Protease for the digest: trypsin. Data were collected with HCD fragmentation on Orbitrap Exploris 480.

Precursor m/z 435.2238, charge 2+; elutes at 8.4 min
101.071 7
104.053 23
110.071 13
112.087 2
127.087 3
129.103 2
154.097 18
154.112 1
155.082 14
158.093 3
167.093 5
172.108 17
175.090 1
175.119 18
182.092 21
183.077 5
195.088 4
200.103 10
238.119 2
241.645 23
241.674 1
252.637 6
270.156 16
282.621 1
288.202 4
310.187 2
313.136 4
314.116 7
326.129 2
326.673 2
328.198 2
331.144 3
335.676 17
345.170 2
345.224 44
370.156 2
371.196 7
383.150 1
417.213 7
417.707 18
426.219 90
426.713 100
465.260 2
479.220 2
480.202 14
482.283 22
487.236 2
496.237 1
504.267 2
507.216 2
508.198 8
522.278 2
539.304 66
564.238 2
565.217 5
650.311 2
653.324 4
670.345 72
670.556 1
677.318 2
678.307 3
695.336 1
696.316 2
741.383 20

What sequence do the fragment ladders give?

The precursor has m/z 435.2238 and charge 2+, which gives a neutral mass of 868.433 Da.

y series from the C-terminal end, starting value H2O + H+ (19.018):
y1 175.119: +156.101 = R
y2 288.202: +113.083 = L/I
y3 345.224: +57.022 = G
y4 482.283: +137.059 = H
y5 539.304: +57.021 = G
y6 670.345: +131.041 = M
y7 741.383: +71.038 = A
How far from the last y ion to MH+? 128.06 = Q

For the b series, read from the N-terminus and start from a proton (1.007):
b2 200.103: +199.096 = a gap (could be A + Q, in either order)
b3 331.144: +131.041 = M

For the matched peptide, QAMGHGLR, the calculated mass is 868.434 Da. The mass differences alone cannot distinguish L from I.

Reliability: 99%
Fragment ions: 426.713 is precursor-NH3²⁺; 426.219 is precursor-H2O²⁺; 670.345 is y6; 539.304 is y5; 345.224 is y3; 104.053 is M immonium; 241.645 is y4²⁺; 482.283 is y4; 182.092 is b2-H2O; 741.383 is y7; 175.119 is y1; 335.676 is y6²⁺; 172.108 is a2; 270.156 is y5²⁺; 110.071 is H immonium; 200.103 is b2; 508.198 is b5-NH3; 101.071 is a1; 314.116 is b3-NH3; 371.196 is y7²⁺; 565.217 is b6-NH3; 167.093 is internal-GH-CO; 183.077 is b2-NH3; 288.202 is y2; 313.136 is b3-H2O; 195.088 is internal-GH; 653.324 is y6-NH3; 678.307 is b7-NH3; 331.144 is b3; 158.093 is y1-NH3; 465.260 is y4-NH3; 677.318 is b7-H2O; 564.238 is b6-H2O; 112.087 is R-NH3 immonium; 370.156 is b4-H2O; 328.198 is y3-NH3; 326.129 is internal-MGH; 507.216 is b5-H2O; 522.278 is y5-NH3; 383.150 is internal-MGHG; 282.621 is b6-H2O²⁺